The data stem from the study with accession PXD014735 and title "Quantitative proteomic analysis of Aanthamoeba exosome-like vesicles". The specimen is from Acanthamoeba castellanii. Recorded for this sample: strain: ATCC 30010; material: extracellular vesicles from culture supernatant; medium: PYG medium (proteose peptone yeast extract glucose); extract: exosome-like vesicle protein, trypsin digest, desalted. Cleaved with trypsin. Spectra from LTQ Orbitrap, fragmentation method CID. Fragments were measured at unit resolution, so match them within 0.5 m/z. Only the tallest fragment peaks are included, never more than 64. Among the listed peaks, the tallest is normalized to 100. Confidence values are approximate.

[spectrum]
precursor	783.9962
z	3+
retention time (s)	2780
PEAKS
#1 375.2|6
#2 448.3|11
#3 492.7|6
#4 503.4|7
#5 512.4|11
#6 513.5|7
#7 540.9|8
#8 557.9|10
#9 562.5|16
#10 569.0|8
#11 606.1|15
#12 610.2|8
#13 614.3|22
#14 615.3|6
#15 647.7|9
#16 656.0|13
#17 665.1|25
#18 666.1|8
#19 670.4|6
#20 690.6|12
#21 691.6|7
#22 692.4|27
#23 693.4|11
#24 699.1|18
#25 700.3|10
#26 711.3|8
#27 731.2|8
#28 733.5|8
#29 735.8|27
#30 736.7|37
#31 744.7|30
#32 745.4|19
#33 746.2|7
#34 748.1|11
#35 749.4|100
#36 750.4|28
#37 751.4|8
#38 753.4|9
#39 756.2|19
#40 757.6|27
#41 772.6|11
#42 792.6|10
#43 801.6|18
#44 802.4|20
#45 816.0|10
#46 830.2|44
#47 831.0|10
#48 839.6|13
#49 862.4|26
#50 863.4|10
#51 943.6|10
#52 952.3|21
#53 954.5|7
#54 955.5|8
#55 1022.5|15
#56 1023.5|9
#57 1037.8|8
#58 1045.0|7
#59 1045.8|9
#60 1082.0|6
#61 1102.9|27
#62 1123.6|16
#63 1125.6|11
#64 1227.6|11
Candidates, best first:
1. DC[Carbamidomethyl]QHGLQDC[Carbamidomethyl]ITC[Carbamidomethyl]LGPM[Oxidation]WDK - 0.95
PTMs: carbamidomethylation on C2, carbamidomethylation on C9, carbamidomethylation on C12 and oxidation on M16 | Chemical formula: C96H148N28O33S4 | Bond coverage: 10 of 18 | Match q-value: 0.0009 | Protein match: Uncharacterized protein (ACA1_123770, L8HGL2) | Organism: Acanthamoeba castellanii | Neutral mass: 2348.967 Da
Fragment matches: y6 2+ = 375.2, y3 = 448.3, b9 2+ = 557.9, y9 2+ = 562.5, b10 2+ = 614.3, b11-H2O 2+ = 656.0, b11 2+ = 665.1, y5 = 692.4, y11 2+ = 699.1, b6 = 711.3, b12-H2O 2+ = 735.8, b12 2+ = 744.7, y6 = 749.4, y6 isotope = 750.4, b13-H2O 2+ = 792.6, b13 2+ = 801.6, b14 2+ = 830.2, y7 = 862.4, y7 isotope = 863.4, b16 2+ = 952.3, b8 = 954.5, y8 = 1022.5, y8 isotope = 1023.5, b17 2+ = 1045.0, y9 = 1123.6, b10 = 1227.6